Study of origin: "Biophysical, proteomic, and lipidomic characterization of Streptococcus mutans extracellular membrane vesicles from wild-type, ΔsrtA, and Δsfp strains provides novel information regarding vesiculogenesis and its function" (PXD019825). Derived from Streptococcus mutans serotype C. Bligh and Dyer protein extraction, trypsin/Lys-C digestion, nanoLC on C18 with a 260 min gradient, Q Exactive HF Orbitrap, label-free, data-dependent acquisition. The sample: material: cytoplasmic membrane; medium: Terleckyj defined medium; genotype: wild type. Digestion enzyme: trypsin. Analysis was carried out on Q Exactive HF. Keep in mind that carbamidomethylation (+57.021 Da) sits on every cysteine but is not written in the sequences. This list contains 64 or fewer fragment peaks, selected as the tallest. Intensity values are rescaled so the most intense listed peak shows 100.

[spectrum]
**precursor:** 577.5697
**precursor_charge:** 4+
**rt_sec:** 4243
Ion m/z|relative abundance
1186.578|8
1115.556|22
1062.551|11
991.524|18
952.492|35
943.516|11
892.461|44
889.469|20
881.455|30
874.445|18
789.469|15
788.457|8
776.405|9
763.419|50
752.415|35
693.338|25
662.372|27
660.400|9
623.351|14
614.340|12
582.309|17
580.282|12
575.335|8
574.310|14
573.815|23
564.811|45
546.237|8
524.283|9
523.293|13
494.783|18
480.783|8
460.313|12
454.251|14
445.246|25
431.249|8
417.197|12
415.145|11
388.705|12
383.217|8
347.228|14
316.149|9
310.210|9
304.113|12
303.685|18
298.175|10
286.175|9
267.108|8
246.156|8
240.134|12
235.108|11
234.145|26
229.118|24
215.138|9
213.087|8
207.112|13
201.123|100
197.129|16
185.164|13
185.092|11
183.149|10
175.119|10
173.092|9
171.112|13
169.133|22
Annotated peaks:
ion	m/z
y2 +SK	234.145
y3 +I	347.228
y4 +L	460.313
y5 +D	575.335
y6 +S	662.372
y7 +T	763.419
y8 +E	892.461
y9 +V	991.524
b2 +HE	267.108
b5 +KGQ	580.282
b7 +PV	776.405
b7(2+)	388.705
b8(2+) +L	445.246
b9(2+) +V	494.783
b10(2+) +G	523.293
b11(2+) +T	573.815
b12(2+) +V	623.351
y8-H2O	874.445
b11-H2O(2+)	564.811
b12-H2O(2+)	614.340
int(TSD)	304.113
int(PVL)	310.210
int(SDL)	316.149
int(VETS)	417.197
Proposed peptide: HEKGQPVLVGTVAVETSDLISK [99%]
Chemical formula: C101H171N27O34; Monoisotopic mass: 2306.2482 Da; Matched intensity: 41%; Bond coverage: 16 of 21; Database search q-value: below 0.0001; Organism: Streptococcus mutans; Measured neutral mass: 2306.250 Da; Order taken from the database: H1-E2, K3-Q5, P6-V7, S21-K22